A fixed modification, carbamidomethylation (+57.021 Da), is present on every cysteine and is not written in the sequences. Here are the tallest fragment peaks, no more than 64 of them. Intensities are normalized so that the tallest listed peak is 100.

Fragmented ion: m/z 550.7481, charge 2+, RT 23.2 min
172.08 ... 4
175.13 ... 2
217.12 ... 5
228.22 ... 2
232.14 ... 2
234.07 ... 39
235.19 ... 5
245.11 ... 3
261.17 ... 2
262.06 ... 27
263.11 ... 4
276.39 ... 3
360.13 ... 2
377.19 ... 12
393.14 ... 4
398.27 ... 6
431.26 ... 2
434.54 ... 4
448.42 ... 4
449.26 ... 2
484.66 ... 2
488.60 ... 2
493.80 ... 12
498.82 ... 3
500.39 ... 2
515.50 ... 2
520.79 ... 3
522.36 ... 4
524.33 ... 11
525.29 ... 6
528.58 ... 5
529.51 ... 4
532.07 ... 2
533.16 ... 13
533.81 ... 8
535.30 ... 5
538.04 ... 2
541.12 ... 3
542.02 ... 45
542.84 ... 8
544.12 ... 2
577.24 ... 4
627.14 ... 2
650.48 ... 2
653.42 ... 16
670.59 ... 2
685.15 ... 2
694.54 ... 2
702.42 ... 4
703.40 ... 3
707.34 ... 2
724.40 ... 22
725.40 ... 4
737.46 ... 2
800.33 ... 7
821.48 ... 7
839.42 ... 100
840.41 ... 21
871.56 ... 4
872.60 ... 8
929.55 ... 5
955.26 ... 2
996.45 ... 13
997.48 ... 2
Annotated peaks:
839.42 → y7
542.02 → parent-H2O(2+)
234.07 → a2
262.06 → b2
724.40 → y6
840.41 → y7+i
653.42 → y5
493.80 → y8(2+)
377.19 → b3 or y3
524.33 → y4
821.48 → y7-H2O
577.24 → b5
725.40 → y6+i
245.11 → b2-NH3
431.26 → b4-NH3
First choice: NFDAEFTEK [0.99]
Mods: none
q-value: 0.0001
Species: Trypanosoma brucei

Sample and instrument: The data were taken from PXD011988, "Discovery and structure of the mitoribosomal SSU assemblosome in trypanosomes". Species sampled: Trypanosoma brucei brucei TREU927. Recorded for this sample: strain: TREU927; material: affinity-purified mitoribosomal small subunit assembly intermediate. The protease here was trypsin. Run on LTQ Orbitrap Elite. Fragments were measured at unit resolution, so match them within 0.5 m/z.